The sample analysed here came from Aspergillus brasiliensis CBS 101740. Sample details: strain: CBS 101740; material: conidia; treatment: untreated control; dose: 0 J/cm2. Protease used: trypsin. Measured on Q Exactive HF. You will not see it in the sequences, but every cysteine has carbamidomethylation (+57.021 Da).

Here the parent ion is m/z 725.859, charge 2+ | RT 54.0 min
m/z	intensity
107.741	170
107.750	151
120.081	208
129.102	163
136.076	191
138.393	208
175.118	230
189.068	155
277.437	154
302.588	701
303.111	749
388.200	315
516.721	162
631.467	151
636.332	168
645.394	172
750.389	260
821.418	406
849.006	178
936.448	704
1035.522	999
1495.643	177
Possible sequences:
#1 MGNIVDANGTVFGR (very high)
Modifications: none
Molecular formula: C61H99N19O20S
Cleavages seen: 7 of 13
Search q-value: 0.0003
Source protein: DUF6987 domain-containing protein (ASPBRDRAFT_130294, A0A1L9UDQ2)
Precursor neutral mass: 1449.703 Da
Matched peaks: 175.118 y1, 750.389 y7, 821.418 y8, 936.448 y9, 1035.522 y10, 189.068 b2, 303.111 b3, 120.081 immonium F